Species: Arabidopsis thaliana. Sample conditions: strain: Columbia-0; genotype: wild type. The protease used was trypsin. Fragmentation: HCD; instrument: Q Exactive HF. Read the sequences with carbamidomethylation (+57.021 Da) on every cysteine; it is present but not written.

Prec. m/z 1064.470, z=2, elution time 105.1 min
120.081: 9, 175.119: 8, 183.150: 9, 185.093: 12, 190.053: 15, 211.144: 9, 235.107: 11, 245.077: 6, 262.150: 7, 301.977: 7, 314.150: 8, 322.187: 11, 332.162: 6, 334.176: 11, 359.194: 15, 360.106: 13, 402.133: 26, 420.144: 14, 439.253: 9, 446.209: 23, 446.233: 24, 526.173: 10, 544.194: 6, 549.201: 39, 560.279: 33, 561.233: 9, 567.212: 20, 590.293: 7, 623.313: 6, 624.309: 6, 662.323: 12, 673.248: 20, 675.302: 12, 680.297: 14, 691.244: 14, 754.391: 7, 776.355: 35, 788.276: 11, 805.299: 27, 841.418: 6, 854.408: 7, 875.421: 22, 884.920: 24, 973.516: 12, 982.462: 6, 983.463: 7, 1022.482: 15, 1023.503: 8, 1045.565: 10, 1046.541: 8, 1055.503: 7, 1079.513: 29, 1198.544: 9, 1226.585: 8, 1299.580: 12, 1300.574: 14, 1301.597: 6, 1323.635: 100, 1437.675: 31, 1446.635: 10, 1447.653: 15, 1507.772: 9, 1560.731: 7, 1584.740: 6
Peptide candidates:
  DEDPSFNPFGFVTDNPSSR [very high, 99%]
Modified residues: none; Chemical formula: C93H130N24O34; Intensity explained: 53%; Precursor neutral mass: 2126.925 Da; Stretches of unproven order: D1-E2, P4-S5, P16-S17
Annotated peaks: imm. F (120.08), y1 (175.12), int PS (185.09), int SF (235.11), b2 (245.08), y2 (262.15), y3-NH3 (332.16), b3 (360.11), y4 (446.23), b5-H2O (526.17), b5 (544.19), y5 (560.28), y12++ (662.32), b6-H2O (673.25), y6 (675.30), y7 (776.36), b7-NH3 (788.28), b7 (805.30), y8 (875.42), y16++ (884.92), y9 (1022.48), y10 (1079.51), y11 (1226.59), y12 (1323.64), y13 (1437.68), y14 (1584.74)